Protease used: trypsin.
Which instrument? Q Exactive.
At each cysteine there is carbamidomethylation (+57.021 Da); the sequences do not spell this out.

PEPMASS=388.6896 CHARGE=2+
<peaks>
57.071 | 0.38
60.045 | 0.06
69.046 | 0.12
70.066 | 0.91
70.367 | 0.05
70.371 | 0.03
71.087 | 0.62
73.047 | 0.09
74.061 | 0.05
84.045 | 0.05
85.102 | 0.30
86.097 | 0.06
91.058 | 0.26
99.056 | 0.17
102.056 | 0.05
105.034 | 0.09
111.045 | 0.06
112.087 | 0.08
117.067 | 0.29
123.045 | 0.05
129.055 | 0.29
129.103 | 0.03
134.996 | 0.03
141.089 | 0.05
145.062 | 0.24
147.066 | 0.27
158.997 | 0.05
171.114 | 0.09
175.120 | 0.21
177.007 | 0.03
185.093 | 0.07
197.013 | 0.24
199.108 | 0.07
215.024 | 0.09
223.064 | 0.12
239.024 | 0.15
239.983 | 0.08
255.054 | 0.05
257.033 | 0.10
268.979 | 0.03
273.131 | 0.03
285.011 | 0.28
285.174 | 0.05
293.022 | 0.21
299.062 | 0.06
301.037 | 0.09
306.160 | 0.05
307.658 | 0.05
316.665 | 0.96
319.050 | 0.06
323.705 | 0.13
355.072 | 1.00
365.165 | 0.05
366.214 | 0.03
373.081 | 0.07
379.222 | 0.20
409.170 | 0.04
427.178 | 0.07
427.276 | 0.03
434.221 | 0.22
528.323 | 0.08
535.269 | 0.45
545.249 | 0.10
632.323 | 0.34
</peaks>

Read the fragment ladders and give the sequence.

The 2+ precursor ion, m/z 388.6896, has neutral mass 775.365 Da.

y ions read from the C-terminal end; the starting point is water plus a proton (19.018):
y1 175.120: +156.102 = R
y2 306.160: +131.040 = M
y3 434.221: +128.061 = Q
y4 535.269: +101.048 = T
y5 632.323: +97.054 = P
Last y -> MH+ (whole peptide): 144.05 = possibly G + S (order not shown)

Sequence with mass gaps: <144.05>PTQMR.

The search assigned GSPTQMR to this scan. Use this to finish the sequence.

144.05 Da is GS, whose residues add up to 144.053.
Total: 775.365 Da calculated, 775.365 Da from the precursor.

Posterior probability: 0.98
Ions assigned: {"60.05": "immonium S", "70.07": "immonium P", "74.06": "immonium T", "84.05": "immonium Q-NH3", "112.09": "immonium R-NH3", "117.07": "a2", "145.06": "b2", "175.12": "y1", "306.16": "y2", "307.66": "y5-H2O 2+", "316.67": "y5 2+", "434.22": "y3", "535.27": "y4", "632.32": "y5"}